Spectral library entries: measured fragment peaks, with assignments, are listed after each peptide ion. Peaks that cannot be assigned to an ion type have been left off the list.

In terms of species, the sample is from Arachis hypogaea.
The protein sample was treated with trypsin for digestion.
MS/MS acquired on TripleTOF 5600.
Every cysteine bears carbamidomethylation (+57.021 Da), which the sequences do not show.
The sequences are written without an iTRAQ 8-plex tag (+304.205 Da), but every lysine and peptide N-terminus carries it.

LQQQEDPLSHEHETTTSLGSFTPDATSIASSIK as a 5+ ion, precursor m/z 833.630
451.31 (rel. 100) "y1"
418.29 (rel. 83) "b1"
1046.56 (rel. 68) "b6"
546.35 (rel. 63) "b2"
809.49 (rel. 54) "y5"
738.47 (rel. 53) "y4"
284.12 (rel. 48) "internal-PDA"
564.40 (rel. 43) "y2"
385.17 (rel. 24) "internal-TPDA"
674.41 (rel. 23) "b3"
1875.93 (rel. 21) "b13"
651.43 (rel. 21) "y3"
2505.22 (rel. 19) "b20-H2O"
931.51 (rel. 19) "b5"
1958.93 (rel. 18) "b14-H2O"
110.07 (rel. 17) "H immonium"
2506.17 (rel. 15) "b20-NH3"
314.13 (rel. 15) "internal-TPD"
2361.14 (rel. 14) "b18-H2O"
390.29 (rel. 12) "a1"
1976.96 (rel. 12) "b14"
2248.09 (rel. 12) "b17-H2O"
2179.06 (rel. 12) "b16"
1029.51 (rel. 12) "b6-NH3"
1124.52 (rel. 11) "b17-H2O^2"
2771.37 (rel. 11) "b22"
701.34 (rel. 10) "internal-PLSHEH"
2436.15 (rel. 10) "b19"
922.60 (rel. 10) "y6"
1009.63 (rel. 9) "y7"
564.28 (rel. 9) "internal-PLSHE"
802.48 (rel. 9) "b4"
1262.10 (rel. 8) "b20^2"
491.20 (rel. 8) "internal-SHEH"
1081.02 (rel. 8) "b16-H2O^2"
1256.67 (rel. 8) "b8"
Match confidence: 99%

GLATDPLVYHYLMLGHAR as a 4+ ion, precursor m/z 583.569
362.23 (rel. 100) "b1"
136.08 (rel. 67) "Y immonium"
475.31 (rel. 64) "b2"
797.45 (rel. 63) "y7"
684.36 (rel. 63) "y6"
546.36 (rel. 60) "b3"
447.32 (rel. 56) "a2"
110.07 (rel. 55) "H immonium"
175.12 (rel. 49) "y1"
305.21 (rel. 40) "intact tag"
518.35 (rel. 38) "a3"
629.40 (rel. 29) "b4-H2O"
553.32 (rel. 24) "y5"
1569.83 (rel. 24) "y13"
464.19 (rel. 23) "internal-YHY"
440.23 (rel. 22) "y4"
423.21 (rel. 21) "y4-NH3"
1260.61 (rel. 20) "y10"
762.41 (rel. 18) "b5"
Match confidence: 90%

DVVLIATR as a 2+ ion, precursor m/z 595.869
1190.74 (rel. 100) "precursor"
420.24 (rel. 15) "b1"
771.51 (rel. 13) "y7"
519.30 (rel. 8) "b2"
731.46 (rel. 7) "b4"
175.12 (rel. 7) "y1"
618.38 (rel. 6) "b3"
573.37 (rel. 4) "y5"
259.14 (rel. 4) "y2-NH3"
672.44 (rel. 4) "y6"
158.10 (rel. 3) "y1-NH3"
347.21 (rel. 3) "y3"
460.29 (rel. 2) "y4"
330.17 (rel. 2) "y3-NH3"
491.31 (rel. 2) "a2"
590.39 (rel. 2) "a3"
276.17 (rel. 1) "y2"
844.53 (rel. 1) "b5"
312.23 (rel. 1) "internal-VVL"
Match confidence: 95%

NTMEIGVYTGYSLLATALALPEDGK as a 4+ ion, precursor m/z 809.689
849.45 (rel. 100) "y5"
136.08 (rel. 69) "Y immonium"
950.49 (rel. 61) "b6"
780.39 (rel. 45) "b4"
520.31 (rel. 32) "b2"
419.25 (rel. 27) "b1"
508.34 (rel. 24) "y2"
651.36 (rel. 21) "y10-NH3^2"
962.53 (rel. 16) "y6"
752.42 (rel. 16) "y4"
752.39 (rel. 15) "a4"
1049.58 (rel. 15) "b7"
425.23 (rel. 14) "y5^2"
623.37 (rel. 13) "y3"
1352.67 (rel. 12) "b10-H2O"
1295.67 (rel. 11) "b9-H2O"
342.13 (rel. 10) "internal-PED"
893.46 (rel. 9) "b5"
623.36 (rel. 9) "a3"
762.39 (rel. 9) "b4-H2O"
734.40 (rel. 8) "y4-H2O"
1212.60 (rel. 8) "b8"
933.54 (rel. 8) "y15^2"
Match confidence: 99%

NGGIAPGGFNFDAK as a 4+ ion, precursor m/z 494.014
451.31 (rel. 100) "y1"
533.30 (rel. 63) "b3"
305.21 (rel. 51) "intact tag"
767.42 (rel. 24) "y4-NH3"
717.41 (rel. 23) "b5"
522.36 (rel. 22) "y2"
646.39 (rel. 17) "b4"
700.38 (rel. 14) "b5-NH3"
516.27 (rel. 14) "b3-NH3"
629.36 (rel. 13) "b4-NH3"
898.49 (rel. 8) "y5"
1159.60 (rel. 5) "y8"
Match confidence: 99%

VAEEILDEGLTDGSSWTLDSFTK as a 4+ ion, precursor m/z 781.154
733.41 (rel. 100) "b4"
404.28 (rel. 92) "b1"
451.31 (rel. 70) "y1"
552.35 (rel. 61) "y2"
604.36 (rel. 52) "b3"
159.09 (rel. 37) "W immonium"
305.21 (rel. 36) "intact tag"
475.32 (rel. 32) "b2"
786.47 (rel. 31) "y4"
302.09 (rel. 30) "internal-DEG"
959.56 (rel. 26) "b6"
699.43 (rel. 23) "y3"
901.50 (rel. 21) "y5"
1074.59 (rel. 19) "b7"
358.16 (rel. 14) "internal-LDE"
1203.63 (rel. 11) "b8"
534.36 (rel. 10) "y2-H2O"
818.48 (rel. 10) "a5"
372.17 (rel. 9) "internal-EEI"
1260.65 (rel. 8) "b9"
361.15 (rel. 8) "internal-SSW"
846.48 (rel. 8) "b5"
884.47 (rel. 8) "y5-NH3"
376.28 (rel. 7) "a1"
Match confidence: 99%